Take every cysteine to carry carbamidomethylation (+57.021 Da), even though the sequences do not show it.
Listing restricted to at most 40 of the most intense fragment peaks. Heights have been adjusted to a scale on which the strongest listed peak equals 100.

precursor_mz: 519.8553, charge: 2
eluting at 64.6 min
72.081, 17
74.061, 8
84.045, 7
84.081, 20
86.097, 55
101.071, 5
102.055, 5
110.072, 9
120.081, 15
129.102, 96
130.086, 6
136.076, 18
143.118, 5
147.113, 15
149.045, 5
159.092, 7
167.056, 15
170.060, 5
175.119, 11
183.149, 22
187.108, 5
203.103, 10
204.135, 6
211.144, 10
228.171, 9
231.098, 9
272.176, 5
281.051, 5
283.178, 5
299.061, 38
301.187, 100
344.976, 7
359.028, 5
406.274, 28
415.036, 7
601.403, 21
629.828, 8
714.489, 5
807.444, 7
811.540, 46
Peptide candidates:
1) KVPITVLIR: 50%
2) KVPITVLLR: 50%
These differ only by I and L, which have the same mass.
Neutral mass: 1037.696 Da
Fragment ions (top candidate):
175.12 y1
601.40 y5
714.49 y6
811.54 y7
406.27 y7++
228.17 b2
211.14 b2-NH3
72.08 imm. V
74.06 imm. T
84.08 imm. K-NH3
86.10 imm. L/I

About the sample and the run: The protein sample was treated with trypsin for digestion.